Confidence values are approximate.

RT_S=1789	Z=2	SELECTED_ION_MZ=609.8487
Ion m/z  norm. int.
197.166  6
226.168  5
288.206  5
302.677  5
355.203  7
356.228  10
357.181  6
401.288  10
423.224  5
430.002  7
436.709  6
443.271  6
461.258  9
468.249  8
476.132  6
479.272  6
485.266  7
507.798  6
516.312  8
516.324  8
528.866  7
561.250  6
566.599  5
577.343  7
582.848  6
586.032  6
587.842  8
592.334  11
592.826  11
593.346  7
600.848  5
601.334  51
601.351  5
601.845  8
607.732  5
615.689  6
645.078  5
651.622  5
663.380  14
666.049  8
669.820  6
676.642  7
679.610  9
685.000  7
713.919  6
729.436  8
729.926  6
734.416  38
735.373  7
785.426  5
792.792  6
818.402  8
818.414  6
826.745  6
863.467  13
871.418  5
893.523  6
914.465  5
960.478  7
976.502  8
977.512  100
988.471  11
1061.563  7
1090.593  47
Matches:
1. KINEAFDLLR, 99%
Modified residues: none | Calculated mass: 1217.6768 Da | Intensity explained: 53% | Cleavages seen: 8 of 9 | Protein match: Alcohol dehydrogenase 1 (Adh1, P00329) | Protein positions: 355-364 | Species: Mus musculus | Measured neutral mass: 1217.683 Da | Order taken from the database: L9-R10
Labelled peaks: 288.21 [y2+], 356.23 [b3+], 401.29 [y3+], 423.22 [y7-H2O++], 468.25 [b4-NH3+], 485.27 [b4+], 516.31 [y4+], 600.85 [p-H2O++], 601.33 [p-NH3++], 601.35 [p-H2O++ iso1], 663.38 [y5+], 734.42 [y6+], 818.40 [b7+], 863.47 [y7+], 914.47 [b8-NH3+], 960.48 [y8-NH3+], 977.51 [y8+], 1090.59 [y9+]

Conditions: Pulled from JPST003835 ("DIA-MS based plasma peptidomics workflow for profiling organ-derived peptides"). The sample comes from Mus musculus. Experimental condition: material: liver; extract: endogenous peptide extract. The peptides were measured without protease digestion. The peptides were measured on timsTOF HT.